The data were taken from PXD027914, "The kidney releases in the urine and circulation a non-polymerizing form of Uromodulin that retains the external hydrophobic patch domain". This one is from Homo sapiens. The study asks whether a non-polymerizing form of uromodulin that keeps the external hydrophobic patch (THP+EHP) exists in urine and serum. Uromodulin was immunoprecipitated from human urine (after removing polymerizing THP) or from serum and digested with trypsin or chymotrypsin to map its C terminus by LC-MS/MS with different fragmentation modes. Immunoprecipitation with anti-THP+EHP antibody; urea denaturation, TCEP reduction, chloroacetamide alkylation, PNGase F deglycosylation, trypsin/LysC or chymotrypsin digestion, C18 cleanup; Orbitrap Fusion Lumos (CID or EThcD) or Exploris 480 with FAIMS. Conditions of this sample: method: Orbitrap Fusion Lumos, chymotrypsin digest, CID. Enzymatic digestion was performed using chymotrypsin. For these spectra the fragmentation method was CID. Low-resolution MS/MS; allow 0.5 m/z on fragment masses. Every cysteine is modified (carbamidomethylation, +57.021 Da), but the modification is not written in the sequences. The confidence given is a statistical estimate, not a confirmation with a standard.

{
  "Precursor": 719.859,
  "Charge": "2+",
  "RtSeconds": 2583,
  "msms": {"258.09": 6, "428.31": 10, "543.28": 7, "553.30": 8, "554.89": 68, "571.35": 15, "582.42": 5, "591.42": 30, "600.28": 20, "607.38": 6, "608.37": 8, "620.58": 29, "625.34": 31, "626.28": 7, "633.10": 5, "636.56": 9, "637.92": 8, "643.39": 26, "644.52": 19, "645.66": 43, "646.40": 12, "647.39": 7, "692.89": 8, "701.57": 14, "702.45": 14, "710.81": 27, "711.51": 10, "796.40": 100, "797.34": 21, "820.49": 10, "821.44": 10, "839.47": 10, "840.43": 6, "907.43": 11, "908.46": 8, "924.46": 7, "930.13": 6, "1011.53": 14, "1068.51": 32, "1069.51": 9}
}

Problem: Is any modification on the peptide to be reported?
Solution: No, there is none to report.

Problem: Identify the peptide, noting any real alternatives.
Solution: TGVLGSQPVGGQAHM
Estimated probability: 99%

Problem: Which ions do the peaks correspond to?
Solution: 796.40 [y8]; 645.66 [b14++]; 1068.51 [y11]; 625.34 [b7-H2O]; 591.42 [y12++]; 710.81 [precursor-H2O++]; 643.39 [b7]; 797.34 [y8 isotope]; 600.28 [y6]; 1011.53 [y10]; 907.43 [y9-NH3]; 428.31 [b5]; 821.44 [b9-H2O]; 839.47 [b9]; 1069.51 [y11 isotope]; 924.46 [y9]; 543.28 [y5]; 840.43 [b9 isotope]; 258.09 [b3]

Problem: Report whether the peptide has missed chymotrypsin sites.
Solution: Uncut after L4; total 1.

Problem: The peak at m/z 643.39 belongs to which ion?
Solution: The peak at m/z 643.39 is b7: the first 7 residues (TGVLGSQ), charge 1+.

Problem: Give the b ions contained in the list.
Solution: b3, b5, b7, b9 and b14.